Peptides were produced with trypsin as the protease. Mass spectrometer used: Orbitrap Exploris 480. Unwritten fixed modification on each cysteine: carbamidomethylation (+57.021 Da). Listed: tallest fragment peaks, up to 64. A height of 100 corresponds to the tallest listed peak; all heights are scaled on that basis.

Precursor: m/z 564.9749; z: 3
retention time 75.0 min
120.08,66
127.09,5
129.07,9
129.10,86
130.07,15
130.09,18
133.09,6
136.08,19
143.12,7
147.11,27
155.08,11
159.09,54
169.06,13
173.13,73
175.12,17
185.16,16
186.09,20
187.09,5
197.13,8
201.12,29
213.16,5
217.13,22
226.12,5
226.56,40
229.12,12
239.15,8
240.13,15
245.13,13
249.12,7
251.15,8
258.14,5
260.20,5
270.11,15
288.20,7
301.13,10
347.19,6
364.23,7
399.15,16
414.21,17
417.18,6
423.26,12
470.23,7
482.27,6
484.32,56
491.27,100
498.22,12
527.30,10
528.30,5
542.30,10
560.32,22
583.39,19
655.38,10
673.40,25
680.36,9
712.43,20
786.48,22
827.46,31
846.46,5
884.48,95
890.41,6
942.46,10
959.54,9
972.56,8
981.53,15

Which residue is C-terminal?
That is lysine (K).

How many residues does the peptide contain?
13 residues.

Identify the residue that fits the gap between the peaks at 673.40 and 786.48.
The peaks are 113.08 apart, matching leucine or isoleucine (L/I) with residue mass 113.08.

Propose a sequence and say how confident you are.
QKEFSTWLLHYLK [secure]

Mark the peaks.
mz,ion
147.11,y1
260.20,y2
423.26,y3
560.32,y4
673.40,y5
786.48,y6
972.56,y7
129.10,y1-H2O
130.09,y1-NH3
239.15,b2-H2O
240.13,b2-NH3
120.08,b2-H2O^2
890.41,b7-NH3
364.23,int LLH
414.21,int LHY
527.30,int LLHY
136.08,imm. Y
159.09,imm. W

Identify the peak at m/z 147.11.
The ion at m/z 147.11 is y1, corresponding to the last residue (K), charge 1+.

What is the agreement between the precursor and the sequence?
A theoretical m/z of 564.9751 puts the error at -0.4 ppm.

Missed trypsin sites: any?
1 missed: after K2.